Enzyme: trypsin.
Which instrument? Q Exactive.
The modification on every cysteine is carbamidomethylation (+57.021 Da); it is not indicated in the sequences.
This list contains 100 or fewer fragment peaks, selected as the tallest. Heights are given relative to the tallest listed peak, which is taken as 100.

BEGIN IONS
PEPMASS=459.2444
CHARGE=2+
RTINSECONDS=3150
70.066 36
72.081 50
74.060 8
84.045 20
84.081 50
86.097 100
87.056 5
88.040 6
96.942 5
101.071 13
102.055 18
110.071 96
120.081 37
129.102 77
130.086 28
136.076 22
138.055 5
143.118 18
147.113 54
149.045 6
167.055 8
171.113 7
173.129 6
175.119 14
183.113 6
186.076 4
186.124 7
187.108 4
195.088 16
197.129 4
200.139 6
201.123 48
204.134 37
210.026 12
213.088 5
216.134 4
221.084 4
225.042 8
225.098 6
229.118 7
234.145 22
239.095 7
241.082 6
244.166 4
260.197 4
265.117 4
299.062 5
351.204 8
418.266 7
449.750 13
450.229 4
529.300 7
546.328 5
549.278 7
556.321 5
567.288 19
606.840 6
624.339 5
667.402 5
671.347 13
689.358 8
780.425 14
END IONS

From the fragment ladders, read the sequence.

Given a precursor m/z of 459.2444 and a charge of 2+, the neutral mass equals 916.474 Da.

Starting from water plus a proton (19.018), the y series reads from the C-terminus:
y1 147.113: +128.095 = K
y2 204.134: +57.021 = G
y3 351.204: +147.070 = F
y(n) 624.339: +273.135 = unidentified residues
y(n) 780.425: +156.086 = a mass that would fit R, or G + V
Delta mass, final y ion to intact peptide (MH+): 137.06 = H

Series: b; read from: N-terminus; start: a proton (1.007):
b2 195.088: +194.081 = a mass that would fit G + H
b(n) 567.288: +372.200 = unidentified residues
Subtract the last b ion from the whole peptide (MH+, less water): 332.18 = unidentified residues

Joining the ladders at b 195.088 and y 780.425: 57.02 = G
Joining the ladders at b 195.088 and y 624.339: 99.06 = V

So far the sequence reads HGV(273.135 Da)FGK, with masses in place of the unread parts.

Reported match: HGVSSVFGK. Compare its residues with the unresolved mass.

273.135 Da is SSV, whose residues add up to 273.132.
The peptide's calculated mass is 916.477 Da.

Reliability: very high
Peak labels:
| m/z | ion |
|---|---|
| 72.08 | imm. V |
| 84.08 | imm. K-17 |
| 110.07 | imm. H |
| 120.08 | imm. F |
| 129.10 | y1-18 |
| 130.09 | y1-17 |
| 147.11 | y1 |
| 186.12 | y2-18 |
| 187.11 | y2-17 |
| 195.09 | b2 |
| 204.13 | y2 |
| 351.20 | y3 |
| 549.28 | b6-18 |
| 567.29 | b6 |
| 624.34 | y6 |
| 780.43 | y8 |